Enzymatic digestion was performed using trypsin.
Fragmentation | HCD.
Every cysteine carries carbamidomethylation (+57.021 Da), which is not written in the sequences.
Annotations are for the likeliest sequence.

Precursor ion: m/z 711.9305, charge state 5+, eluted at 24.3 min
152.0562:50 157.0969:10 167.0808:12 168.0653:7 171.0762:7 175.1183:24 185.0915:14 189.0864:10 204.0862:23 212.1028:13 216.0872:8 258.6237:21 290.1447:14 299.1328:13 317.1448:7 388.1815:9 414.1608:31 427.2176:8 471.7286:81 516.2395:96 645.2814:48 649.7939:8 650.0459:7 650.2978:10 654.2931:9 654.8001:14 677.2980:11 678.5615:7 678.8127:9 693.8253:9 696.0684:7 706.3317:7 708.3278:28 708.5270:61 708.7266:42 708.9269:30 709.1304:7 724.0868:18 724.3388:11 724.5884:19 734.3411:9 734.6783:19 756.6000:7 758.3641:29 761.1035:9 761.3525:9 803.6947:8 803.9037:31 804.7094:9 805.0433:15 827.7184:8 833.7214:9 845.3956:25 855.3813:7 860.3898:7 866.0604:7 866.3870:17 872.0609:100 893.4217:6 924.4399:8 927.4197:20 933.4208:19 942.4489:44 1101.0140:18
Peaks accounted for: 175.1183 y1, 290.1447 y2, 516.2395 y4, 258.6237 y4²⁺, 645.2814 y5, 758.3641 y6, 845.3956 y7, 942.4489 y8, 471.7286 y8²⁺, 189.0864 b2, 317.1448 b3, 388.1815 b4, 1101.0140 b21²⁺, 734.3411 b21³⁺, 804.7094 b23³⁺, 833.7214 b24³⁺, 872.0609 b25³⁺, 933.4208 b27³⁺, 924.4399 y8-H2O, 171.0762 b2-H2O, 299.1328 b3-H2O, 708.3278 p-H2O⁵⁺, 708.5270 p-NH3⁵⁺, 157.0969 internal GV, 167.0808 internal PS-H2O, 185.0915 internal PS, 212.1028 internal PN, 414.1608 internal PNSD, 427.2176 internal PSLE, 708.7266 p-NH3⁵⁺ iso1, 708.9269 p-NH3⁵⁺ iso2, 709.1304 p-NH3⁵⁺ iso3, 734.6783 b21³⁺ iso1, 805.0433 b23³⁺ iso1
Interpretation: STQAWNQHSGVVRPDGHSQGAPNSDPSLEPEDR
How sure: 0.90
Mods: none | Elemental formula: C147H223N49O55 | Calculated monoisotopic mass: 3554.6159 Da | Precursor error: +0.1 ppm | Bond coverage: 13 of 32 | Peptide ends: one end was not made by the enzyme